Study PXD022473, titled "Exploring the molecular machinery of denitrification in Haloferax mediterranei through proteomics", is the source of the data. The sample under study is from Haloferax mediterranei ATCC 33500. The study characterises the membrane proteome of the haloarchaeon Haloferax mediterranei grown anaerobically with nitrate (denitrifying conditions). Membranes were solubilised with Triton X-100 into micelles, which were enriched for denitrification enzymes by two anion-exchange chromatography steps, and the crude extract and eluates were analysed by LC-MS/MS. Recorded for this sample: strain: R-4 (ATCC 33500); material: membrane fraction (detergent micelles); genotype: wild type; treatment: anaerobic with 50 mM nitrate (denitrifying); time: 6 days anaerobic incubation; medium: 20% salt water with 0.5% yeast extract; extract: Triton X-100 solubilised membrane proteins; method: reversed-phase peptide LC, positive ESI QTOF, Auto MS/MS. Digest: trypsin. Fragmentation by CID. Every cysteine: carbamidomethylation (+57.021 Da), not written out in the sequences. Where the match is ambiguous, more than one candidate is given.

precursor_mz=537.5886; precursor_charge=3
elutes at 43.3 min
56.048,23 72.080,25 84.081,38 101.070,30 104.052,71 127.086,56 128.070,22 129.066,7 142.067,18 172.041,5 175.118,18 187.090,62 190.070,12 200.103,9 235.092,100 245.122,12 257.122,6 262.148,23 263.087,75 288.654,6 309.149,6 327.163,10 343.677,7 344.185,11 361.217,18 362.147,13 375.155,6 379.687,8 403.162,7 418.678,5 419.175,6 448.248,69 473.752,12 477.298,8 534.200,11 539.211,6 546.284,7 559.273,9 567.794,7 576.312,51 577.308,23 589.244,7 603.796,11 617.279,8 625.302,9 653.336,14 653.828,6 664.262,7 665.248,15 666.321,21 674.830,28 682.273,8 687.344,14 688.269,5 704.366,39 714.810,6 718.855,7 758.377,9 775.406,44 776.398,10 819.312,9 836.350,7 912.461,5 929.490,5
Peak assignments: {"y1": 175.118, "y2": 262.148, "y3": 361.217, "y4": 448.248, "y5": 576.312, "y5++": 288.654, "y6": 704.366, "y7": 775.406, "y8++": 473.752, "y10++": 567.794, "y11++": 625.302, "y12++": 674.830, "b2": 263.087, "b5": 534.200, "b6": 665.248, "b7": 836.350, "b7++": 418.678, "y2-NH3": 245.122, "y5-NH3": 559.273, "y6-NH3": 687.344, "y6-H2O++": 343.677, "y7-NH3": 758.377, "y7-NH3++": 379.687, "y8-NH3": 929.490, "y12-NH3++": 666.321, "b7-NH3": 819.312, "a2": 235.092, "internal-AQ": 200.103, "internal-QQ": 257.122, "internal-MVDG": 403.162, "V immonium": 72.080, "Q immonium": 101.070, "M immonium": 104.052}
Peptide: MMVDGMK[Carbamyl]AQQSVSR
P(correct): 90%
Mods: carbamylation on K7
Formula: C63H111N21O22S3
Calculated monoisotopic mass: 1609.7375 Da
Error: +4.0 ppm
Explained intensity: 64%
Bond coverage: 12 of 13
Taxon: Haloferax mediterranei
Measured neutral mass: 1609.744 Da
Order not shown by the fragments: none